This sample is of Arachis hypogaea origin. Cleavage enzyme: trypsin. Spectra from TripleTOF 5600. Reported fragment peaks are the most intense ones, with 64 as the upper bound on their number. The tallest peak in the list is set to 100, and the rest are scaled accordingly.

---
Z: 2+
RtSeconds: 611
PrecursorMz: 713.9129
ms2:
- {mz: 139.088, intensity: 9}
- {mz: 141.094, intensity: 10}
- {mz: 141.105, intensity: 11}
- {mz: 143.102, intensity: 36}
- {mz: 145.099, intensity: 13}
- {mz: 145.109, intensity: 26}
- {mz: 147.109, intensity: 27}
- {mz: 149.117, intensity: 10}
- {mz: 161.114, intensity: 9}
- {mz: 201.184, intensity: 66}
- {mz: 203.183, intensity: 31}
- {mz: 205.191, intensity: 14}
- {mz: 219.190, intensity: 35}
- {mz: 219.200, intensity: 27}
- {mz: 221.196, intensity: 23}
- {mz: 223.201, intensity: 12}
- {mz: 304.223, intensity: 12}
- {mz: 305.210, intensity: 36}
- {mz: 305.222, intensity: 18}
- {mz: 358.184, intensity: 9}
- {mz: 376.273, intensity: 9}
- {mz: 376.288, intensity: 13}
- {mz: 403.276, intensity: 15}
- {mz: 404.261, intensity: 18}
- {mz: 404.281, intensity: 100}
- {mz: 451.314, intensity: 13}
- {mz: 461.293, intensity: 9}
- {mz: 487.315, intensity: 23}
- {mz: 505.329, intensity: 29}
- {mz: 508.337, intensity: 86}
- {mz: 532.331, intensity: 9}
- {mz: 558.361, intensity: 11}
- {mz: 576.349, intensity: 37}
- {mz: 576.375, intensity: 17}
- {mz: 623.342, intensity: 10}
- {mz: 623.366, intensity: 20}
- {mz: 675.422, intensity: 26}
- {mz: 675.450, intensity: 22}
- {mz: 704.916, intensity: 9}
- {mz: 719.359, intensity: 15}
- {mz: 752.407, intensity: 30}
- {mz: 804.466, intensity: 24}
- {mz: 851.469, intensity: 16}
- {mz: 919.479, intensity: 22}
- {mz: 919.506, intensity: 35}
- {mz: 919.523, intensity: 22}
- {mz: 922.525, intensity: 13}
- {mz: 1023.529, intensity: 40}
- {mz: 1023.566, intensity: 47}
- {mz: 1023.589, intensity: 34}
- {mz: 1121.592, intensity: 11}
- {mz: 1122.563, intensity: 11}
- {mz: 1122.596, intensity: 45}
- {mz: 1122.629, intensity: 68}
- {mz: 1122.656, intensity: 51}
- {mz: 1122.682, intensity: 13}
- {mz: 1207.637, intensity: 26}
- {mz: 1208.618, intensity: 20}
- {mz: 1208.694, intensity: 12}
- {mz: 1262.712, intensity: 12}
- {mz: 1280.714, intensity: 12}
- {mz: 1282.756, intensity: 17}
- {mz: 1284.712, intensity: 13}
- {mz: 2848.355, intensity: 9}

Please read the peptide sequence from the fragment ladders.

Taking the precursor at m/z 713.9129 with its charge of 2+, we get a neutral mass of 1425.811 Da.

y series | from C-terminus | start H2O + H+ (19.018):
y1 451.314: +432.296 = K(+304.21)
y2 508.337: +57.023 = G
y3 623.366: +115.029 = D
y4 752.407: +129.041 = E
y5 851.469: +99.062 = V
y6 922.525: +71.056 = A
y7 1023.566: +101.041 = T
From the final y ion to the full peptide (MH+): 403.25 = V with the terminal +304.21

Take a proton (1.007) as the start and read the b series from the N-terminus:
b1 404.281: +403.274 = V with the terminal +304.21
b2 505.329: +101.048 = T
b3 576.375: +71.046 = A
b5 804.466: +228.091 = maybe M + P, or N + N; order not shown
b6 919.506: +115.040 = D
Step from the final b ion to the whole peptide (MH+ - H2O): 489.30 = maybe G + K(+304.21); order not shown

The matched peptide reads [+304.2054]-VTAVEDGK[+304.2054] and has a calculated mass of 1425.829 Da.

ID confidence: 0.99
Matched peaks: 305.210 tag ion | 376.288 a_1 | 404.281 b_1 | 451.314 y_1 | 487.315 b_2-H2O | 505.329 b_2 | 508.337 y_2 | 558.361 b_3-H2O | 576.375 b_3 | 623.366 y_3 | 675.422 b_4 | 704.916 precursor-H2O++ | 752.407 y_4 | 804.466 b_5 | 851.469 y_5 | 919.506 b_6 | 922.525 y_6 | 1023.566 y_7